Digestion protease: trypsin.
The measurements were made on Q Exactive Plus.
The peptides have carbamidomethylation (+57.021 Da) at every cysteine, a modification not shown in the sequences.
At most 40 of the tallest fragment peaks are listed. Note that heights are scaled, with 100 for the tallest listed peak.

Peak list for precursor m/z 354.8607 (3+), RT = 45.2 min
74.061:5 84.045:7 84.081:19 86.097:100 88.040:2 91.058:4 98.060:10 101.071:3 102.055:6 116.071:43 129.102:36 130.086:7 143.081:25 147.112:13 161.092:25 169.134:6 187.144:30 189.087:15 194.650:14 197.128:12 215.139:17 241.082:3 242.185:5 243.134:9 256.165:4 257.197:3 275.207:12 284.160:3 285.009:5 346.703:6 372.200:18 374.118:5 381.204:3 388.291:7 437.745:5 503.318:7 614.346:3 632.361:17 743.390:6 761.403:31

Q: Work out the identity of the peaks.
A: 147.112 is y1 +K; 74.061 is y1^2+; 275.207 is y2 +K; 388.291 is y3 +L; 194.650 is y3^2+; 503.318 is y4 +D; 632.361 is y5 +E; 761.403 is y6 +E; 381.204 is y6^2+; 437.745 is y7^2+ +I; 189.087 is b2 +ST; 129.102 is y1-H2O; 130.086 is y1-NH3; 257.197 is y2-H2O; 614.346 is y5-H2O; 743.390 is y6-H2O; 372.200 is y6-H2O^2+; 284.160 is b3-H2O; 161.092 is a2; 187.144 is TI-CO internal; 197.128 is TI-H2O internal; 215.139 is TI internal; 242.185 is LK internal; 243.134 is IE internal; 374.118 is EED internal; 84.045 is imm E-H2O; 84.081 is imm K-NH3; 86.097 is imm L/I; 88.040 is imm D; 102.055 is imm E

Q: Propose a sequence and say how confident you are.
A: STIEEDLKK 99%

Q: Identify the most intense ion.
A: Peak m/z 86.097 -> imm L/I: the immonium ion of leucine or isoleucine.

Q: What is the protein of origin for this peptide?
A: Signal-induced proliferation-associated 1-like protein 1 (Sipa1l1, Q8C0T5), residues 1514 to 1522; it is shared, with other genes numbering 1.